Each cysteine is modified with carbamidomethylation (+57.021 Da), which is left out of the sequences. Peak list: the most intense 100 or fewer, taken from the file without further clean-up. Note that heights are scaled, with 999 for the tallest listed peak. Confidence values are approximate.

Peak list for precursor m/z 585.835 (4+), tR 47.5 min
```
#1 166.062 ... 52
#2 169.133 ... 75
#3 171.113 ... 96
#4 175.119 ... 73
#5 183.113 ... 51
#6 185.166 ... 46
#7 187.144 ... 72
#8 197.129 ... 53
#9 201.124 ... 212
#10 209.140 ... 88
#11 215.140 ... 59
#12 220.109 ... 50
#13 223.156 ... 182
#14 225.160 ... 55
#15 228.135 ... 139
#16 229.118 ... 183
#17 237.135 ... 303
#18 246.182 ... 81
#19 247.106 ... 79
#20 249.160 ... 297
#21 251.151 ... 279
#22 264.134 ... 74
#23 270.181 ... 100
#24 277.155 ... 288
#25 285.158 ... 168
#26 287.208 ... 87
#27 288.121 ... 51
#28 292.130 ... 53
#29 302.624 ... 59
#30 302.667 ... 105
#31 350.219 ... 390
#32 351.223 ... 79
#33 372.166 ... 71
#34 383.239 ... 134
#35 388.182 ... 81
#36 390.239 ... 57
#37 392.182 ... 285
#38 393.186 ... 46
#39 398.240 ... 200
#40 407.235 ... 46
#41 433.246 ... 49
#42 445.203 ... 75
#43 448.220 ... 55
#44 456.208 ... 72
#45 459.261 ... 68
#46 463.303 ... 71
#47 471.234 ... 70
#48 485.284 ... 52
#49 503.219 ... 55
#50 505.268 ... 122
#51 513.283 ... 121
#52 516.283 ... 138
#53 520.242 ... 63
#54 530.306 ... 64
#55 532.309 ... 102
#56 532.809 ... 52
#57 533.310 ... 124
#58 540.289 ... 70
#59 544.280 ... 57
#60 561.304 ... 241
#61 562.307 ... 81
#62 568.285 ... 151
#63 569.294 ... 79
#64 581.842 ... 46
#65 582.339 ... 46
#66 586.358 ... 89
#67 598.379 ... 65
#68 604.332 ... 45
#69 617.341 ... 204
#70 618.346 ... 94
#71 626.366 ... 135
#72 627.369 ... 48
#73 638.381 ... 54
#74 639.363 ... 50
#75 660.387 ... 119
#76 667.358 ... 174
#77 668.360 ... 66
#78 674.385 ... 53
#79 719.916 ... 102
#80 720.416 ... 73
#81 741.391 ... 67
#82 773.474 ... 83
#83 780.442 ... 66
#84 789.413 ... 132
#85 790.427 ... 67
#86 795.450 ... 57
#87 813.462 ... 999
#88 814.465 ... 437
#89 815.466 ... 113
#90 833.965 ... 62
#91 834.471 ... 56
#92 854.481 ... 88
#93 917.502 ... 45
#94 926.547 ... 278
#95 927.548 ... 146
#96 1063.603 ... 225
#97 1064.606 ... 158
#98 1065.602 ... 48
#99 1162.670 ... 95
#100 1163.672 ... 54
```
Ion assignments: 246.182 (y2), 383.239 (y3), 530.306 (y4), 617.341 (y5), 813.462 (y7), 407.235 (y7(2+)), 926.547 (y8), 1063.603 (y9), 532.309 (y9(2+)), 1162.670 (y10), 581.842 (y10(2+)), 638.381 (y11(2+)), 719.916 (y12(2+)), 833.965 (y14(2+)), 171.113 (b2), 270.181 (b3), 398.240 (b4), 561.304 (b5), 674.385 (b6), 789.413 (b7), 513.283 (y4-NH3), 795.450 (y7-H2O), 544.280 (b5-NH3), 533.310 (a5), 285.158 (internal GVQ), 350.219 (internal LVH), 372.166 (internal SFH), 390.239 (internal LYL), 392.182 (internal YLD), 448.220 (internal GVQY), 463.303 (internal LVHL), 471.234 (internal VSFH), 505.268 (internal YLDL), 520.242 (internal QYLD), 568.285 (internal PVSFH), 667.358 (internal PVSFHV), 351.223 (internal LVH 13C), 393.186 (internal YLD 13C), 532.809 (y9(2+) 13C), 562.307 (b5 13C), 582.339 (y10(2+) 13C), 618.346 (y5 13C), 668.360 (internal PVSFHV 13C), 720.416 (y12(2+) 13C), 814.465 (y7 13C), 815.466 (y7 13C2), 834.471 (y14(2+) 13C), 927.548 (y8 13C), 1064.606 (y9 13C), 1065.602 (y9 13C2), 1163.672 (y10 13C)
Assignment: LGVQYLDLYLVHLPVSFHVK, 99%
Chemical formula: C114H174N26O27
Monoisotopic mass: 2339.3042 Da
Intensity explained: 59%
Cleavages seen: 16 of 19
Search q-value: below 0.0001
Observed mass: 2339.311 Da

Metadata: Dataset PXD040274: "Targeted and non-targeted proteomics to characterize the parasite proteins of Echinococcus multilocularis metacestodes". The sample was prepared from Echinococcus multilocularis. Recorded for this sample: material: metacestode vesicle tissue; method: nanoLC C18, Q Exactive, data-dependent label-free. For digestion, trypsin was used. Fragment ions were generated by HCD.